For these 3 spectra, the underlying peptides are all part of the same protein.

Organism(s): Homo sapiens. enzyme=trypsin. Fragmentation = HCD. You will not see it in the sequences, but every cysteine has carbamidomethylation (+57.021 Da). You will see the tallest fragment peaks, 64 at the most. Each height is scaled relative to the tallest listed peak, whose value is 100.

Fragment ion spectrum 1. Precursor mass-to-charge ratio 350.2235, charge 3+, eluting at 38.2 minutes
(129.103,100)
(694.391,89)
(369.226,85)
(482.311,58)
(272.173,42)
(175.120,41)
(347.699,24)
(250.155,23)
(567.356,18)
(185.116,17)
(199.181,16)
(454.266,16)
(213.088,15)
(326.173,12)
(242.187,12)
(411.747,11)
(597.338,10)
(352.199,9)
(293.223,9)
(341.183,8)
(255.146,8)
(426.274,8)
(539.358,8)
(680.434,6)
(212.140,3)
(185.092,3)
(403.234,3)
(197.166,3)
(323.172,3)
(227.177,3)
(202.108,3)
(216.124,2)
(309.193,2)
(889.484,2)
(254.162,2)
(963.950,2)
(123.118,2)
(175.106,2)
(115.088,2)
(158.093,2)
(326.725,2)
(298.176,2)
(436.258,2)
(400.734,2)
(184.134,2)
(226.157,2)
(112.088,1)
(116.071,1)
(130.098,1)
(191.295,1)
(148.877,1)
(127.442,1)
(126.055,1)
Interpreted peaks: 175.120 -> y1 +R; 272.173 -> y2 +P; 369.226 -> y3 +P; 185.116 -> y3++; 482.311 -> y4 +L; 597.338 -> y5 +D; 694.391 -> y6 +P; 347.699 -> y6++; 411.747 -> y7++ +K; 227.177 -> b2 +LL; 567.356 -> b5 +KPD; 680.434 -> b6 +L; 158.093 -> y1-NH3; 254.162 -> y2-H2O; 255.146 -> y2-NH3; 352.199 -> y3-NH3; 403.234 -> y7-NH3++; 199.181 -> a2; 539.358 -> a5; 185.092 -> PD-CO internal; 213.088 -> PD internal; 226.157 -> KP internal; 242.187 -> LK internal; 326.173 -> PDL internal; 341.183 -> KPD internal; 454.266 -> LKPD internal; 112.088 -> R-NH3 immonium
Potential peptides:
1. LLKPDLPPR	confident

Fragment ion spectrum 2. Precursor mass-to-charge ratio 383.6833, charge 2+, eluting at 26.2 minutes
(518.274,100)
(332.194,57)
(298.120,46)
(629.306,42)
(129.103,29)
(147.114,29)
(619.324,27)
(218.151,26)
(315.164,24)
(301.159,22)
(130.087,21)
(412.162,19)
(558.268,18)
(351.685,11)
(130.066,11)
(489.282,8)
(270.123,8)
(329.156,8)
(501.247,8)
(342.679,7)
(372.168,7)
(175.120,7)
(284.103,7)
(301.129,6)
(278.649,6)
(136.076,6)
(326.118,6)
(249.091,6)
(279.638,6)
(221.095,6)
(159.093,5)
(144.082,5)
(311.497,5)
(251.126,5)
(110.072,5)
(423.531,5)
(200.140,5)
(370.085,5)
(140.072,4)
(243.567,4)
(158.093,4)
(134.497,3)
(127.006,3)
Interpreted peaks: 147.114 -> y1 +K; 218.151 -> y2 +A; 332.194 -> y3 +N; 518.274 -> y4 +W; 619.324 -> y5 +T; 249.091 -> b2 +M[Oxidation]T; 129.103 -> y1-H2O; 130.087 -> y1-NH3; 200.140 -> y2-H2O; 315.164 -> y3-NH3; 501.247 -> y4-NH3; 251.126 -> y4-NH3++; 301.159 -> y5-H2O++; 221.095 -> a2; 351.685 -> precursor-CH4SO++; 301.129 -> WN internal; 372.168 -> WNA internal; 159.093 -> W immonium
Potential peptides:
1. M[Oxidation]TWNAK	confident

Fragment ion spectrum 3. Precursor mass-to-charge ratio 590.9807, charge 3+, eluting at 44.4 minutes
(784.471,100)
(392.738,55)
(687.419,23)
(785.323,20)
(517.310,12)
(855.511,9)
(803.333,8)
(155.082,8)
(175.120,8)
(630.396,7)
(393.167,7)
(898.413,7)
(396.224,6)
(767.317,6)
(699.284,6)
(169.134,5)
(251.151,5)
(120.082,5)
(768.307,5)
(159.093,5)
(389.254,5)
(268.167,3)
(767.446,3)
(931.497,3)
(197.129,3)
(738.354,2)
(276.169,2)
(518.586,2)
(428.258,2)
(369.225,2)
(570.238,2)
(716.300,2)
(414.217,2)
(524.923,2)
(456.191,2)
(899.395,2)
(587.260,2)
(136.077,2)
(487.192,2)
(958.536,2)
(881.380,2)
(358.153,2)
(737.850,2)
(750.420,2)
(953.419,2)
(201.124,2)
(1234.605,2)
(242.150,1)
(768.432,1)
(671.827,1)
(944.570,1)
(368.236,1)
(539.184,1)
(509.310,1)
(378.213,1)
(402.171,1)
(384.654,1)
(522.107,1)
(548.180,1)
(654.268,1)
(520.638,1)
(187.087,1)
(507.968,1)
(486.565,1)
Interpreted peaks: 175.120 -> y1 +R; 276.169 -> y2 +T; 389.254 -> y3 +I; 517.310 -> y4 +Q; 630.396 -> y5 +I; 687.419 -> y6 +G; 784.471 -> y7 +P; 392.738 -> y7++; 855.511 -> y8 +A; 428.258 -> y8++; 587.260 -> b5; 716.300 -> b6 +E; 803.333 -> b7 +S; 767.446 -> y7-NH3; 456.191 -> b4-NH3; 570.238 -> b5-NH3; 699.284 -> b6-NH3; 785.323 -> b7-H2O; 898.413 -> b8-H2O; 899.395 -> b8-NH3; 155.082 -> PG internal; 201.124 -> SL internal; 242.150 -> IQ internal; 268.167 -> PGI internal; 358.153 -> WGN internal; 396.224 -> PGIQ internal; 487.192 -> WGNE internal; 509.310 -> PGIQI internal; 159.093 -> W immonium
Potential peptides:
1. QTWGNESLAPGIQITR	confident

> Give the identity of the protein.
Beta-1,3-galactosyltransferase 2 (B3GALT2, O43825).

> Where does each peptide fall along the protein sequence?
MTWNAK (14-19), QTWGNESLAPGIQITR (172-187), LLKPDLPPR (266-274).

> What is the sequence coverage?
31 out of 422 residues (7%).